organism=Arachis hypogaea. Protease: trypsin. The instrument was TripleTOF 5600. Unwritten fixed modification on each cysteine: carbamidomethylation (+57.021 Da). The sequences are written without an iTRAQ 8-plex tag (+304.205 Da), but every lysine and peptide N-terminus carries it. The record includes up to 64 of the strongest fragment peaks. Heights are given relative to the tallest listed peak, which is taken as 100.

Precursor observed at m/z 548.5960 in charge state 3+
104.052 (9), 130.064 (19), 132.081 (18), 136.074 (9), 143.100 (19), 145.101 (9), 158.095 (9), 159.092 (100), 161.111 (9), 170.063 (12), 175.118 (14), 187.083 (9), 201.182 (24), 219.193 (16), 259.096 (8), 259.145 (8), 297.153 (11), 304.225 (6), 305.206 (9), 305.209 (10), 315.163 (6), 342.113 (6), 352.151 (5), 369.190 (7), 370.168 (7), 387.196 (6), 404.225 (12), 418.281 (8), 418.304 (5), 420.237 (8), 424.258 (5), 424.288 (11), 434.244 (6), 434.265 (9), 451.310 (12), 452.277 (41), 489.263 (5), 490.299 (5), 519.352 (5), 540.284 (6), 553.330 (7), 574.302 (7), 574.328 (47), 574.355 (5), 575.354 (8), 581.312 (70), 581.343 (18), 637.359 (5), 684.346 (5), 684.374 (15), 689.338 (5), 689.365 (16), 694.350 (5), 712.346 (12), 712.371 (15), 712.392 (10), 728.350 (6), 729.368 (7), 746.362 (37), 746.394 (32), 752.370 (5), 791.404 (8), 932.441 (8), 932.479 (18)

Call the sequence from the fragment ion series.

The precursor appears at m/z 548.5960 with charge 3+; its neutral mass is 1642.766 Da.

y series, C-terminal residue first, counted from water plus a proton (19.018):
y1 175.118: +156.100 = R
y3 404.225: +229.107 = possibly Q + T
y5 574.328: +170.103 = possibly A + V, or G + L/I
y6 689.365: +115.037 = D
y7 746.394: +57.029 = G
Remainder from the last y ion to MH+: 897.38 = an unread stretch

b ladder (N-terminus first), start = proton (1.007):
b1 452.277: +451.270 = F with the terminal +304.21
b2 581.312: +129.035 = E
b3 712.371: +131.059 = M

From b 712.371, y 746.394 and the neutral mass: 186.02 = W

Together the steps give FEMWGD<170.103><229.107>R, with each open stretch written as its mass.

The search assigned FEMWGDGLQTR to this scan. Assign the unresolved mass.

- GL: calculated 170.106, observed 170.103
- QT: calculated 229.106, observed 229.107
The whole peptide comes to 1642.808 Da, against 1642.766 measured.

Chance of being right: 99%
Labelled peaks: 104.052 Imm-M, 158.095 y1-NH3+, 159.092 Imm-W, 175.118 y1+, 305.209 cleaved tag, 387.196 y3-NH3+, 404.225 y3+, 424.288 a1+, 452.277 b1+, 553.330 a2+, 574.328 y5+, 581.312 b2+, 684.374 a3+, 689.365 y6+, 694.350 b3-H2O+, 712.371 b3+, 746.394 y7+, 932.441 y8+